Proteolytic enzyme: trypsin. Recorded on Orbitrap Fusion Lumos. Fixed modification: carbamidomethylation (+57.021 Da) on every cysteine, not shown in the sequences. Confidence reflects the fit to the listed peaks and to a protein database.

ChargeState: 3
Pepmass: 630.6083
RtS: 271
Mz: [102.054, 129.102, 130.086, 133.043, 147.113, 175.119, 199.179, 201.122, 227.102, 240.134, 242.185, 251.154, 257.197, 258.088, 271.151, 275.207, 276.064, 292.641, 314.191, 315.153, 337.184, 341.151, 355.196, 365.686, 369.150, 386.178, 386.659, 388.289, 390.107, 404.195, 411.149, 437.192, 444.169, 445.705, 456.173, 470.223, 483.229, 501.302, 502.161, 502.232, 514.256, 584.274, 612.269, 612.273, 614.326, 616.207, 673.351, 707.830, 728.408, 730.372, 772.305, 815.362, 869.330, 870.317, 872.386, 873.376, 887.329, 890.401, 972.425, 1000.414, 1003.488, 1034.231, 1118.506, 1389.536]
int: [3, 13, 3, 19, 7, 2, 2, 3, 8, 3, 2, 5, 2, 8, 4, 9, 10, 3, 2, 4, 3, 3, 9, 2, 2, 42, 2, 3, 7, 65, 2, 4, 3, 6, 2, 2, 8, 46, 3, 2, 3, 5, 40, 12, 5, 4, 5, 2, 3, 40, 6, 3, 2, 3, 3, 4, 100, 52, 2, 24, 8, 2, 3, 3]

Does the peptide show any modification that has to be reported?
Modifications to report: none.

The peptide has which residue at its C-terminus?
Lysine [K].

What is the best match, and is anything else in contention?
RNDPECDLCGGDPEKK
Confidence: 0.99
Runners-up: none found

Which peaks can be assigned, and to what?
  147.11 y1
  275.21 y2
  501.30 y4
  251.15 y4(2+)
  673.35 y6
  730.37 y7
  365.69 y7(2+)
  890.40 y8
  445.71 y8(2+)
  1003.49 y9
  1118.51 y10
  271.15 b2
  386.18 b3
  483.23 b4
  612.27 b5
  772.31 b6
  386.66 b6(2+)
  887.33 b7
  444.17 b7(2+)
  1000.41 b8
  129.10 y1-H2O
  130.09 y1-NH3
  257.20 y2-H2O
  872.39 y8-H2O
  873.38 y8-NH3
  437.19 y8-NH3(2+)
  369.15 b3-NH3
  584.27 a5
  972.43 a8
  227.10 int PE
  276.06 int CD
  337.18 int PEK-H2O
  355.20 int PEK
  390.11 int CGGD
  456.17 int NDPE
  470.22 int DPEK
  502.16 int DPEC
  102.05 imm E
  133.04 imm C(cam)

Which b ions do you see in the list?
b2, b3, b4, b5, b6, b7 and b8.

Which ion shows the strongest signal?
The peak at m/z 887.329 is assigned to b7, which represents the first 7 residues (RNDPECD), charge 1+.